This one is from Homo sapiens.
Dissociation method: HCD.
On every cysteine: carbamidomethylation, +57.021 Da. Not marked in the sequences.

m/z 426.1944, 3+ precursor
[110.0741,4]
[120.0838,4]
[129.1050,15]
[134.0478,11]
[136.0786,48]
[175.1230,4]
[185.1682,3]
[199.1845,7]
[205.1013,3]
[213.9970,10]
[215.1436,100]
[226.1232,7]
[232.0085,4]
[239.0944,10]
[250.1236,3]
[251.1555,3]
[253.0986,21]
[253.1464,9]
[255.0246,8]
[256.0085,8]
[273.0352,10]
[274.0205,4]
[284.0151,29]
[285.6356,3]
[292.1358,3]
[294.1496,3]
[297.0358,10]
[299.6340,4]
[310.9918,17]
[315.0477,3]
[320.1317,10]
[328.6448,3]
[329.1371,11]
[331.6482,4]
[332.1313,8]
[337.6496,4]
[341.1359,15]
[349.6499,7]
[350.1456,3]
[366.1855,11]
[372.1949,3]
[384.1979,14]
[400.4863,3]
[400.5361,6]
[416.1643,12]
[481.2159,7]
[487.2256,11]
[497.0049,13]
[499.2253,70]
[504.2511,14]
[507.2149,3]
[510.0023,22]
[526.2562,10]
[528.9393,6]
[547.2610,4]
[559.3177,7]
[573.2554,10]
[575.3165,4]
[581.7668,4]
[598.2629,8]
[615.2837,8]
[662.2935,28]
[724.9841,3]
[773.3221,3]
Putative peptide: NKDEKYN[Deamidated]HID
Certainty: 45%
Could also be: N[Deamidated]KDEKYNHID (15%)
Observed mass: 1275.561 Da
Matched peaks for the first candidate: 110.0741 (imm. H), 136.0786 (imm. Y), 331.6482 (y(5)^2), 507.2149 (b(8)-NH3^2), 573.2554 (y(9)-NH3^2), 581.7668 (y(9)^2)